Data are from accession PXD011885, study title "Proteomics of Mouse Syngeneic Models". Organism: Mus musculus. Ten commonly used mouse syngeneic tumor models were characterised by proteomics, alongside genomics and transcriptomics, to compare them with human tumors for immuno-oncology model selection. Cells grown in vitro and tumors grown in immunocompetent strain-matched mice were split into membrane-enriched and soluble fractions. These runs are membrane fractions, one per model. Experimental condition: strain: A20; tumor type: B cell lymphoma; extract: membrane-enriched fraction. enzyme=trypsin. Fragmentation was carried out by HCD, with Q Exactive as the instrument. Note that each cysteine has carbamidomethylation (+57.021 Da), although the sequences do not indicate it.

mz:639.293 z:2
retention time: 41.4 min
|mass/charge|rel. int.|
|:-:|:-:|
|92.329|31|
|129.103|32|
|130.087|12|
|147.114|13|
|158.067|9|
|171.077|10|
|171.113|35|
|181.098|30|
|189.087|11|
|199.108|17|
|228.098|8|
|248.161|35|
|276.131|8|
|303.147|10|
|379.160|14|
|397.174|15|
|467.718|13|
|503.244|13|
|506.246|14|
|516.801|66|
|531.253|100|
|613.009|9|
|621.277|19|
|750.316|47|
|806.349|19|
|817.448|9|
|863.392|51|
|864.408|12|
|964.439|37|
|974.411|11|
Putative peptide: ESPTLEDEETK
Assignment confidence: 99%
Formula: C52H84N12O25 | Calculated mass: 1276.5671 Da | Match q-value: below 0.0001 | Organism: Mus musculus | Precursor neutral mass: 1276.571 Da | Order not fixed by the main ion series: E1-S2
Marked peaks: 129.103 y1-H2O | 130.087 y1-NH3 | 147.114 y1 | 171.113 int. PT-CO | 181.098 int. PT-H2O | 189.087 a2 | 199.108 int. PT | 248.161 y2 | 397.174 b4-H2O | 506.246 y4 | 531.253 y9^2 | 621.277 y5 | 750.316 y6 | 863.392 y7 | 964.439 y8